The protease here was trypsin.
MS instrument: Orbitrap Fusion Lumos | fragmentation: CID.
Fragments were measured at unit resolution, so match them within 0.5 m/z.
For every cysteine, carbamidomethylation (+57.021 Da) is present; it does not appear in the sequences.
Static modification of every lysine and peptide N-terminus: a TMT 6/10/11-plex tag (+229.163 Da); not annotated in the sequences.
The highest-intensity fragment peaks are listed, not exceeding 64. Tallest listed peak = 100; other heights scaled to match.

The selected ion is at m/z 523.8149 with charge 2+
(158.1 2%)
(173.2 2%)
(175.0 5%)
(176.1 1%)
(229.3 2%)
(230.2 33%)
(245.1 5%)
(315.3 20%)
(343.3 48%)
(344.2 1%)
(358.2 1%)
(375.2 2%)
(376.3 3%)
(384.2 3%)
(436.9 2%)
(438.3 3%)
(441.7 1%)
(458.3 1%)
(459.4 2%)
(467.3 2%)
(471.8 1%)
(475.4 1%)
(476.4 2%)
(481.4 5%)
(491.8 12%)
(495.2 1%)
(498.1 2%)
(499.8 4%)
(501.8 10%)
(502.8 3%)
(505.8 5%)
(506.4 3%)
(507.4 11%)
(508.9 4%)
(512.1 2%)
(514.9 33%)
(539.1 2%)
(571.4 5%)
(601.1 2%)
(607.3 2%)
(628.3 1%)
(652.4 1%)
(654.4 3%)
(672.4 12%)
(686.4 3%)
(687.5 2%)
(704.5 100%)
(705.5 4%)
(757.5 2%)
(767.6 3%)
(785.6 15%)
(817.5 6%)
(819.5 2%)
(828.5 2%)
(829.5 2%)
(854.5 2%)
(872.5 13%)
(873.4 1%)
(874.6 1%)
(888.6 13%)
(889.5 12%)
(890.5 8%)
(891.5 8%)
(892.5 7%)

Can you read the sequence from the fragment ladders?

From precursor m/z 523.8149 and charge 2+, the neutral mass comes to 1045.615 Da.

b ladder as read from the N-terminus, with a proton (1.007) as the base:
b1 343.3: +342.3 = L/I with the terminal +229.16
b3 571.4: +228.1 = perhaps D + L/I, or E + V, or M + P, or N + N (order unknown)
b4 672.4: +101.0 = T
b5 785.6: +113.2 = L/I
b6 872.5: +86.9 = S
Subtract the last b ion from the whole peptide (MH+, less water): 156.1 = R

Sequence with mass gaps: L{228.1}TLSR. Mass does not tell L from I, so L stands for either.

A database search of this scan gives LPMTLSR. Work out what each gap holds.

Gap 228.1 -> PM (228.093)
The peptide's calculated mass is 1045.616 Da.

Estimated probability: 99%
Annotation: y1+ at 175.0 | y2-NH3+ at 245.1 | a1+ at 315.3 | b1+ at 343.3 | parent-H2O++ at 514.9 | b3+ at 571.4 | b4-H2O+ at 654.4 | b4+ at 672.4 | y6-H2O+ at 686.4 | y6+ at 704.5 | y6+ isotope at 705.5 | a5+ at 757.5 | b5-H2O+ at 767.6 | b5+ at 785.6 | b6+ at 872.5 | b6+ isotope at 873.4